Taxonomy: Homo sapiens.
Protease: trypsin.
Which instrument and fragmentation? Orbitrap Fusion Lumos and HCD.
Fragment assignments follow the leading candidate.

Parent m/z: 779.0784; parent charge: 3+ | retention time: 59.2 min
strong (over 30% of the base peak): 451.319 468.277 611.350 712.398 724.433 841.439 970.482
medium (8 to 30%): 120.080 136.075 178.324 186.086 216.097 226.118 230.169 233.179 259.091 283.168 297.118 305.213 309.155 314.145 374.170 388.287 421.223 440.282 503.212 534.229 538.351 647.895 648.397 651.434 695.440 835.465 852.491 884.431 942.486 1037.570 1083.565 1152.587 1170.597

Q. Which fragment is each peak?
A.
y1: 451.319
y2: 611.350
y3: 724.433
y4: 852.491
y6: 1037.570
b1: 468.277
b3: 712.398
b4: 841.439
b5: 970.482
b6: 1083.565
b7: 1170.597
y4-NH3: 835.465
b7-H2O: 1152.587
a1: 440.282
a5: 942.486
int QG: 186.086
int SQ: 216.097
int EE: 259.091
int QGQ: 314.145
int PFE: 374.170
int PFEE: 503.212
immonium F: 120.080
immonium Y: 136.075
intact tag: 305.213

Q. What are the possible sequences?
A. [+304.2071]-YPFEELSQGQQLC[+57.0215]K[+304.2071] - firm, 99%